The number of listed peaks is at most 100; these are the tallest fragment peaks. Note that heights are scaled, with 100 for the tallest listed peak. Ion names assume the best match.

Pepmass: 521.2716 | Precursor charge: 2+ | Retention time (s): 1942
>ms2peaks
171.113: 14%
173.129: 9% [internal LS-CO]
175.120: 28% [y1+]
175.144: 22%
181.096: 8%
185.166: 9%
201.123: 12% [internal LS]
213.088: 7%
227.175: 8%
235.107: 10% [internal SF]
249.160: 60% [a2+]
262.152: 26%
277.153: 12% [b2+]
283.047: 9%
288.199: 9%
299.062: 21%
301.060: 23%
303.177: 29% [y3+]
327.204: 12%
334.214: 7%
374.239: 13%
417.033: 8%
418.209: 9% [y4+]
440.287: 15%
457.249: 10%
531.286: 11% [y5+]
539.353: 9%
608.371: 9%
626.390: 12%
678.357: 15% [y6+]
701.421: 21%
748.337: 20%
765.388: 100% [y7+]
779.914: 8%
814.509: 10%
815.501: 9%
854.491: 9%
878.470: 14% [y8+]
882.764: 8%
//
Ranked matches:
  YLSFLDGAR [99%]
Mods: none; Molecular formula: C48H72N12O14; Theoretical neutral mass: 1040.5291 Da; Precursor mass error: -0.4 ppm; Explained intensity: 48%; Backbone bonds with an ion: 7 of 8; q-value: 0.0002; Observed mass: 1040.529 Da; Residues whose order the peaks leave open: G7-A8

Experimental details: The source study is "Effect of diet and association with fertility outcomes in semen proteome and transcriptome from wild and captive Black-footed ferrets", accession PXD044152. The material is from Mustela nigripes. Experimental condition: material: semen (pooled by diet group); method: C18 nanoLC 60 min, Orbitrap Exploris 480, data-dependent acquisition. Enzyme: trypsin.